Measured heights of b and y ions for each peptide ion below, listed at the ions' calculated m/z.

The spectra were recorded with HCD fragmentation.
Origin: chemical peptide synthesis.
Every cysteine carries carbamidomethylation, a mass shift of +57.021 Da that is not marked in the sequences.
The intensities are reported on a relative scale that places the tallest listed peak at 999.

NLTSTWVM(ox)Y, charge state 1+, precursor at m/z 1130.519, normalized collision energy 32
* 182.081: I = 200 = y1
* 228.134: I = 619 = b2
* 329.117: I = 999 = y2
* 329.182: I = 360 = b3
* 428.185: I = 400 = y3
* 517.262: I = 140 = b5
* 614.264: I = 90 = y4
* 703.341: I = 190 = b6
* 802.409: I = 130 = b7

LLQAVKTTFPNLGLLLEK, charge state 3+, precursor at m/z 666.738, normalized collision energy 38
* 147.113: I = 450 = y1
* 227.175: I = 789 = b2
* 276.155: I = 509 = y2
* 355.234: I = 470 = b3
* 389.239: I = 679 = y3
* 426.271: I = 460 = b4
* 498.808: I = 230 = y9 2+
* 502.324: I = 599 = y4
* 525.340: I = 230 = b5
* 615.408: I = 180 = y5
* 672.429: I = 999 = y6
* 692.403: I = 20 = b13 2+
* 737.437: I = 130 = y13 2+
* 754.482: I = 80 = b7
* 785.513: I = 440 = y7
* 822.490: I = 50 = y15 2+
* 855.530: I = 80 = b8
* 899.556: I = 380 = y8
* 996.609: I = 739 = y9
* 1002.598: I = 80 = b9
* 1143.677: I = 110 = y10
* 1244.725: I = 80 = y11
* 1345.773: I = 110 = y12
* 1473.868: I = 40 = y13

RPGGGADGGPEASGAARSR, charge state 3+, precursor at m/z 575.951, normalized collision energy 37
* 175.119: I = 121 = y1
* 254.161: I = 30 = b2
* 262.151: I = 61 = y2
* 306.148: I = 30 = b7 2+
* 309.178: I = 30 = y6 2+
* 334.659: I = 61 = b8 2+
* 352.694: I = 61 = y7 2+
* 363.170: I = 91 = b9 2+
* 388.212: I = 363 = y8 2+
* 411.696: I = 91 = b10 2+
* 476.218: I = 121 = b11 2+
* 496.263: I = 61 = b6
* 501.260: I = 121 = y10 2+
* 511.736: I = 30 = b12 2+
* 529.771: I = 61 = y11 2+
* 558.281: I = 999 = y12 2+
* 611.290: I = 424 = b7
* 615.795: I = 30 = y13 2+
* 617.348: I = 91 = y6
* 668.311: I = 91 = b8
* 704.380: I = 151 = y7
* 725.333: I = 818 = b9
* 732.851: I = 30 = b17 2+
* 736.845: I = 182 = y17 2+
* 775.417: I = 91 = y8
* 776.367: I = 91 = b18 2+
* 785.372: I = 515 = y18 2+
* 904.460: I = 61 = y9
* 951.428: I = 212 = b11
* 1022.465: I = 30 = b12

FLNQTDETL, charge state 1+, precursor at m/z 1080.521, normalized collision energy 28
* 261.160: I = 310 = b2
* 375.203: I = 759 = b3
* 503.261: I = 999 = b4
* 578.267: I = 280 = y5
* 604.309: I = 859 = b5
* 719.336: I = 639 = b6
* 820.368: I = 340 = y7
* 848.378: I = 699 = b7
* 949.426: I = 310 = b8

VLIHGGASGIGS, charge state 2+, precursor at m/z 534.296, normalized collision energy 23
* 106.050: I = 160 = y1
* 163.071: I = 999 = y2
* 213.160: I = 80 = b2
* 276.155: I = 70 = y3
* 326.244: I = 10 = b3
* 333.177: I = 40 = y4
* 396.722: I = 180 = b9 2+
* 420.209: I = 50 = y5
* 453.264: I = 270 = b10 2+
* 463.303: I = 50 = b4
* 481.775: I = 350 = b11 2+
* 520.324: I = 10 = b5
* 577.346: I = 10 = b6
* 605.289: I = 10 = y8
* 648.383: I = 80 = b7
* 735.415: I = 80 = b8
* 742.348: I = 20 = y9
* 792.436: I = 669 = b9
* 855.432: I = 60 = y10
* 905.520: I = 919 = b10
* 962.542: I = 110 = b11

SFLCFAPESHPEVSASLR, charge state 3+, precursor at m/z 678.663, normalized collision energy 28
* 175.119: I = 30 = y1
* 235.108: I = 420 = b2
* 348.192: I = 150 = b3
* 429.738: I = 30 = y8 2+
* 498.267: I = 30 = y9 2+
* 508.222: I = 40 = b4
* 533.304: I = 30 = y5
* 541.783: I = 70 = y10 2+
* 606.304: I = 20 = y11 2+
* 632.373: I = 20 = y6
* 654.831: I = 999 = y12 2+
* 690.349: I = 559 = y13 2+
* 726.328: I = 20 = b6
* 763.884: I = 719 = y14 2+
* 843.899: I = 679 = y15 2+
* 858.468: I = 400 = y8
* 900.441: I = 230 = y16 2+
* 995.527: I = 50 = y9
* 1082.559: I = 40 = y10
* 1308.654: I = 90 = y12

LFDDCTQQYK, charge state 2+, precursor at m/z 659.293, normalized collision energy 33
* 147.113: I = 100 = y1
* 261.160: I = 190 = b2
* 310.176: I = 150 = y2
* 376.187: I = 80 = b3
* 414.189: I = 20 = y6 2+
* 438.235: I = 140 = y3
* 491.214: I = 30 = b4
* 566.293: I = 90 = y4
* 602.751: I = 20 = y9 2+
* 667.341: I = 170 = y5
* 827.372: I = 240 = y6
* 942.399: I = 330 = y7
* 1057.426: I = 999 = y8
* 1204.494: I = 280 = y9

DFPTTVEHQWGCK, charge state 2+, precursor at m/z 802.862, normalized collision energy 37
* 147.113: I = 280 = y1
* 263.103: I = 220 = b2
* 307.143: I = 360 = y2
* 360.155: I = 20 = b3
* 364.165: I = 579 = y3
* 408.185: I = 80 = y6 2+
* 472.706: I = 30 = y7 2+
* 522.240: I = 150 = y8 2+
* 550.244: I = 999 = y4
* 572.764: I = 190 = y9 2+
* 623.288: I = 230 = y10 2+
* 671.814: I = 480 = y11 2+
* 678.303: I = 529 = y5
* 745.348: I = 20 = y12 2+
* 815.362: I = 919 = y6
* 944.404: I = 729 = y7
* 1043.473: I = 440 = y8
* 1055.479: I = 20 = b9
* 1144.520: I = 490 = y9
* 1245.568: I = 350 = y10
* 1342.621: I = 210 = y11

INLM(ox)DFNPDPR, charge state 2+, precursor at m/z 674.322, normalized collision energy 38
* 175.119: I = 130 = y1
* 228.134: I = 150 = b2
* 272.172: I = 999 = y2
* 341.218: I = 20 = b3
* 484.251: I = 20 = y4
* 598.294: I = 20 = y5
* 745.363: I = 50 = y6
* 860.390: I = 70 = y7
* 1007.425: I = 10 = y8

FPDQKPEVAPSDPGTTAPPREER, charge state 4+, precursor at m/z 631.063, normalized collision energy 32
* 175.119: I = 30 = y1
* 245.128: I = 20 = b2
* 304.162: I = 70 = y2
* 360.155: I = 10 = b3
* 392.209: I = 10 = y6 2+
* 404.211: I = 70 = y11 3+
* 421.706: I = 10 = b7 2+
* 471.240: I = 20 = b8 2+
* 478.251: I = 20 = y8 2+
* 488.214: I = 20 = b4
* 503.915: I = 230 = y14 3+
* 506.759: I = 40 = b9 2+
* 527.594: I = 20 = y15 3+
* 528.775: I = 20 = y9 2+
* 557.286: I = 60 = y10 2+
* 605.812: I = 999 = y11 2+
* 616.309: I = 30 = b5
* 656.314: I = 30 = b12 2+
* 663.326: I = 60 = y12 2+
* 678.680: I = 10 = y19 3+
* 706.842: I = 110 = y13 2+
* 755.368: I = 370 = y14 2+
* 759.708: I = 30 = y21 3+
* 783.411: I = 10 = y6
* 790.887: I = 60 = y15 2+
* 792.059: I = 60 = y22 3+
* 840.421: I = 20 = y16 2+
* 842.404: I = 20 = b7
* 941.473: I = 20 = b8
* 953.469: I = 80 = y18 2+
* 1012.510: I = 80 = b9
* 1210.617: I = 10 = y11

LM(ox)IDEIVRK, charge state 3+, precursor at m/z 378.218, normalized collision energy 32
* 147.113: I = 766 = y1
* 201.645: I = 44 = y3 2+
* 258.187: I = 55 = y4 2+
* 261.127: I = 389 = b2
* 303.214: I = 422 = y2
* 322.708: I = 44 = y5 2+
* 374.211: I = 44 = b3
* 380.222: I = 144 = y6 2+
* 402.282: I = 855 = y3
* 436.764: I = 100 = y7 2+
* 489.238: I = 78 = b4
* 510.281: I = 266 = y8 2+
* 515.366: I = 333 = y4
* 644.409: I = 422 = y5
* 759.436: I = 999 = y6
* 872.520: I = 78 = y7

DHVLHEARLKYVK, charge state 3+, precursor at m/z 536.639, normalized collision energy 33
* 147.113: I = 260 = y1
* 246.181: I = 120 = y2
* 253.093: I = 999 = b2
* 352.162: I = 370 = b3
* 409.245: I = 50 = y3
* 439.285: I = 220 = y7 2+
* 465.246: I = 90 = b4
* 503.806: I = 60 = y8 2+
* 572.335: I = 330 = y9 2+
* 600.336: I = 200 = b10 2+
* 602.305: I = 30 = b5
* 628.877: I = 569 = y10 2+
* 678.411: I = 629 = y11 2+
* 681.867: I = 150 = b11 2+
* 731.402: I = 160 = b12 2+
* 877.562: I = 30 = y7
* 1006.604: I = 70 = y8

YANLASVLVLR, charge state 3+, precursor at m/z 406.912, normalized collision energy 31
* 175.119: I = 410 = y1
* 235.108: I = 150 = b2
* 250.681: I = 30 = y4 2+
* 288.203: I = 470 = y2
* 349.151: I = 190 = b3
* 387.271: I = 619 = y3
* 462.235: I = 80 = b4
* 500.355: I = 999 = y4
* 686.456: I = 50 = y6
* 757.493: I = 70 = y7

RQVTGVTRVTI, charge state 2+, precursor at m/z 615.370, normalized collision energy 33
* 132.102: I = 100 = y1
* 233.150: I = 450 = y2
* 285.167: I = 80 = b2
* 371.714: I = 110 = b7 2+
* 384.235: I = 90 = b3
* 449.764: I = 999 = b8 2+
* 485.283: I = 210 = b4
* 499.299: I = 190 = b9 2+
* 537.319: I = 120 = y10 2+
* 542.305: I = 200 = b5
* 549.823: I = 470 = b10 2+
* 641.373: I = 749 = b6
* 742.421: I = 230 = b7
* 745.457: I = 180 = y7
* 846.504: I = 390 = y8
* 945.573: I = 460 = y9
* 1073.631: I = 919 = y10